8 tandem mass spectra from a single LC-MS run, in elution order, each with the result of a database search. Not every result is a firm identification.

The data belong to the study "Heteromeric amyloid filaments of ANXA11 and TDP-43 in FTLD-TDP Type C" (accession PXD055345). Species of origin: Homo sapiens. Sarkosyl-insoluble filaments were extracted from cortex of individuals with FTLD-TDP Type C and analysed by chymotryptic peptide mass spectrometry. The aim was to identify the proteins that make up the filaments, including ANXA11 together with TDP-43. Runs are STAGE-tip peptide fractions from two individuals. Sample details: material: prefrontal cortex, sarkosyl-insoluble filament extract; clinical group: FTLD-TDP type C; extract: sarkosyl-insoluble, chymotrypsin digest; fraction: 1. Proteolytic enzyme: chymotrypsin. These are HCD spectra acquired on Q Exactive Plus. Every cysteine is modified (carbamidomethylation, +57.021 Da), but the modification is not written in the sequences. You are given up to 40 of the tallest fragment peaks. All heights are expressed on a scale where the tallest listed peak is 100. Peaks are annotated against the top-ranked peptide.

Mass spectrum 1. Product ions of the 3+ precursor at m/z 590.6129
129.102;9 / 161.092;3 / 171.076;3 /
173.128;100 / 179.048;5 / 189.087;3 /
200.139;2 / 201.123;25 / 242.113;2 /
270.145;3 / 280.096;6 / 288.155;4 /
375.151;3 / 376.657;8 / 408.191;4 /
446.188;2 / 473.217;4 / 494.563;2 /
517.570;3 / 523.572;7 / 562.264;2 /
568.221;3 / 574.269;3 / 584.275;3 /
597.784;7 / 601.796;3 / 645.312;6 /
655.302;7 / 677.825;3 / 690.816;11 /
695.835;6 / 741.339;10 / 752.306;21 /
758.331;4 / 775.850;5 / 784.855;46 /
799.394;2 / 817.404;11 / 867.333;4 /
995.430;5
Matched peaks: none
Top candidate: no confident match
Observed mass: 1768.817 Da

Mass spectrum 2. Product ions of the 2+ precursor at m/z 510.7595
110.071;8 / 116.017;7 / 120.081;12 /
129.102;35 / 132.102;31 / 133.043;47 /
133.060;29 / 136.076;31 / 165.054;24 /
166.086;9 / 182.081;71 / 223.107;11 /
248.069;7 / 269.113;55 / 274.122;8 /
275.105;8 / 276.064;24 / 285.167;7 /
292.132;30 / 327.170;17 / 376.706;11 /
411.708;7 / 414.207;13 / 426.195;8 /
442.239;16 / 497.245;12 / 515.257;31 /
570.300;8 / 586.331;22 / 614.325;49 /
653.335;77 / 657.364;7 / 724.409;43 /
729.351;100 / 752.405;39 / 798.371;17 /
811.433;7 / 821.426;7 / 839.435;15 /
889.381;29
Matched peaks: 182.081 (y1); 269.113 (y2); 442.239 (b4); 653.335 (b6); 327.170 (b6²⁺); 752.405 (b7); 376.706 (b7²⁺); 839.435 (b8); 821.426 (b8-H2O); 411.708 (b8-NH3²⁺); 724.409 (a7); 136.076 (Imm-Y)
Top candidate: VRGEPNVSY
ID confidence: 85%
Molecular formula: C44H69N13O15
Matched intensity: 39%
Bond coverage: 4 of 8
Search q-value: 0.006
Observed mass: 1019.504 Da

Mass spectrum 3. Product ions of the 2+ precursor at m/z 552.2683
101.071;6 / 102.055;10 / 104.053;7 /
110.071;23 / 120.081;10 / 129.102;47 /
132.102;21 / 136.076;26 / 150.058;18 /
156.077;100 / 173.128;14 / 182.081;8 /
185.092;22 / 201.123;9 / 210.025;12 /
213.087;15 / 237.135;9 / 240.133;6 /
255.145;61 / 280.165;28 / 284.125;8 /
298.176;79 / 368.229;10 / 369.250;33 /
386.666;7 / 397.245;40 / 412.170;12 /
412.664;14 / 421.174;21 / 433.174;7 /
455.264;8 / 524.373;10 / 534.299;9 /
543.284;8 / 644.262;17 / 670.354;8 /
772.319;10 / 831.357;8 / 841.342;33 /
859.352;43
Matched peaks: 132.102 (y1); 644.262 (b5); 772.319 (b6); 386.666 (b6²⁺); 859.352 (b7); 841.342 (b7-H2O); 421.174 (b7-H2O²⁺); 101.071 (a1); 831.357 (a7); 102.055 (Imm-E)
Top candidate: QDREDQSIL
ID confidence: 85%
Molecular formula: C44H74N14O19
Matched intensity: 21%
Bond coverage: 4 of 8
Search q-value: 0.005
Observed mass: 1102.522 Da

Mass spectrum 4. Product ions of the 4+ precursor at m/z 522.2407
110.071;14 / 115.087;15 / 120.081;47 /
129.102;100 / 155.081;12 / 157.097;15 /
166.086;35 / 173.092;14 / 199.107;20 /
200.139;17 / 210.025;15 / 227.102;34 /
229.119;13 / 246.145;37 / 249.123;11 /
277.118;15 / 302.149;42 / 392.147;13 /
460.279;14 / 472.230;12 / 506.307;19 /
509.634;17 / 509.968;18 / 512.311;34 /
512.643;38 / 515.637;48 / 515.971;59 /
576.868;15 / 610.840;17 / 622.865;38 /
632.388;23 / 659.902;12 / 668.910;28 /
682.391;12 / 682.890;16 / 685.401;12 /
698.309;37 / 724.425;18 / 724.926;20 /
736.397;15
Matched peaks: none
Top candidate: unassigned
Observed mass: 2084.934 Da

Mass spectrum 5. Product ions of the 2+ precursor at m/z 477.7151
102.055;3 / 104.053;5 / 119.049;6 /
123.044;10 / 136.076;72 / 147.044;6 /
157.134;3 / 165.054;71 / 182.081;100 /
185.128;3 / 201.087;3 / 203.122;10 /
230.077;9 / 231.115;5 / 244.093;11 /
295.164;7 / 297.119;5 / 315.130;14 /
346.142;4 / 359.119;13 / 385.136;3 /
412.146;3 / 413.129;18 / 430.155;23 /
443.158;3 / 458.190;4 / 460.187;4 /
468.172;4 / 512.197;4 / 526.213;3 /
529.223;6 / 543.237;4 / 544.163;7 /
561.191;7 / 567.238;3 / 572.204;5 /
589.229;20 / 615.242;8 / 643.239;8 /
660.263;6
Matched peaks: 182.081 (y1); 295.164 (y2); 231.115 (b2); 346.142 (b3); 460.187 (b4); 589.229 (b5); 660.263 (b6); 443.158 (b4-NH3); 572.204 (b5-NH3); 643.239 (b6-NH3); 203.122 (a2); 157.134 (int AI-CO); 185.128 (int AI); 201.087 (int EA); 230.077 (int DN); 244.093 (int NE); 297.119 (int NEA-H2O); 315.130 (int NEA); 359.119 (int DNE); 430.155 (int DNEA); 458.190 (int VDNE); 102.055 (Imm-E); 104.053 (Imm-M); 136.076 (Imm-Y)
Top candidate: MVDNEAIY
ID confidence: 95%
Molecular formula: C41H63N9O15S
Matched intensity: 67%
Bond coverage: 6 of 7
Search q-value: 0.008
Observed mass: 953.416 Da

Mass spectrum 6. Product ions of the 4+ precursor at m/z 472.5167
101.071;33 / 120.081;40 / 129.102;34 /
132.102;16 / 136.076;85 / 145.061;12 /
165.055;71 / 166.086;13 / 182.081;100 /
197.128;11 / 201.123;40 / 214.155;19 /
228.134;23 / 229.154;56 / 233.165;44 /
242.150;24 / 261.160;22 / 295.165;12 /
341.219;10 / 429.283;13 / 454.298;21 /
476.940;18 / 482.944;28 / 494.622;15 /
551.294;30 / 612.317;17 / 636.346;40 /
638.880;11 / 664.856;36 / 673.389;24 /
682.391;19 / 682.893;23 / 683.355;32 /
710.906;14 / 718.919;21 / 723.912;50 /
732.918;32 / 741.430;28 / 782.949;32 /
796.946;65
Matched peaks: 182.081 (y1); 295.165 (y2); 638.880 (b12²⁺); 682.391 (b13²⁺); 732.918 (b14²⁺); 796.946 (b15²⁺); 673.389 (b13-H2O²⁺); 723.912 (b14-H2O²⁺); 201.123 (a2); 228.134 (int AVG); 101.071 (Imm-Q); 136.076 (Imm-Y); 682.893 (b13²⁺ M+1)
Top candidate: DIKVPRRAVGPSSTQLY
ID confidence: 90%
Molecular formula: C83H139N25O25
Matched intensity: 42%
Bond coverage: 5 of 16
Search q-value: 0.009
Observed mass: 1886.038 Da

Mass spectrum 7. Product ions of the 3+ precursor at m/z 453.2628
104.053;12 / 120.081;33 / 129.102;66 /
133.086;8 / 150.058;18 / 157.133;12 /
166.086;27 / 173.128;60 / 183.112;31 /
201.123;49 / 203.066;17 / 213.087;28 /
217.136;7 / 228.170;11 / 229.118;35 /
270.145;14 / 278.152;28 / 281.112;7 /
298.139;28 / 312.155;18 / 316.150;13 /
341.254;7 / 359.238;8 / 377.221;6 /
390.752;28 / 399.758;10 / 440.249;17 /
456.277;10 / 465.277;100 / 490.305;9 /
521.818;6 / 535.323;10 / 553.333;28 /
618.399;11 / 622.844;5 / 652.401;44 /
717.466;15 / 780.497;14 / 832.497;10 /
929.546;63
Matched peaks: 150.058 (y1); 278.152 (y2); 377.221 (y3); 490.305 (y4); 618.399 (y5); 717.466 (y6); 359.238 (y6²⁺); 832.497 (y7); 929.546 (y8); 465.277 (y8²⁺); 521.818 (y9²⁺); 622.844 (y11²⁺); 229.118 (b2); 316.150 (b3); 456.277 (y8-H2O²⁺); 298.139 (b3-H2O); 201.123 (a2); 203.066 (int DS); 213.087 (int PD); 228.170 (int VK); 312.155 (int PDV); 341.254 (int VKI); 440.249 (int PDVK); 553.333 (int PDVKI); 652.401 (int PDVKIV); 104.053 (Imm-M)
Top candidate: LDSLPDVKIVKM
ID confidence: 90%
Molecular formula: C61H108N14O18S
Matched intensity: 65%
Bond coverage: 11 of 11
Observed mass: 1356.767 Da

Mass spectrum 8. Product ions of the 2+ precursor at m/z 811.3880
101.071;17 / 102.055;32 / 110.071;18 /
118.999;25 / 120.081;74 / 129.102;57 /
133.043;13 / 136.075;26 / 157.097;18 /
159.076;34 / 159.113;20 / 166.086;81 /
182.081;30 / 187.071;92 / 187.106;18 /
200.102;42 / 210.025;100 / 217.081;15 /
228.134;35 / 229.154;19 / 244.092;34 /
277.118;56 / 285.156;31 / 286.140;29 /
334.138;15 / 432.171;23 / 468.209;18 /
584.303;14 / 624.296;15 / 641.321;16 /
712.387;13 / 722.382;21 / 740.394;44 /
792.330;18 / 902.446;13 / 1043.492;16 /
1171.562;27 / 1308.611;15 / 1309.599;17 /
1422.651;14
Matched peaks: 166.086 (y1); 228.134 (b2); 285.156 (b3); 584.303 (b6); 641.321 (b7); 740.394 (b8); 1043.492 (b11); 1171.562 (b12); 277.118 (y2-H2O); 334.138 (y3-H2O); 624.296 (b7-NH3); 722.382 (b8-H2O); 244.092 (int GEG); 286.140 (int EGV); 432.171 (int STDQ); 101.071 (Imm-Q); 102.055 (Imm-E); 120.081 (Imm-F)
Top candidate: VQGLGEGVSTDQVGEF
ID confidence: 99%
Molecular formula: C69H108N18O27
Matched intensity: 48%
Bond coverage: 8 of 15
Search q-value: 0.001
Observed mass: 1620.761 Da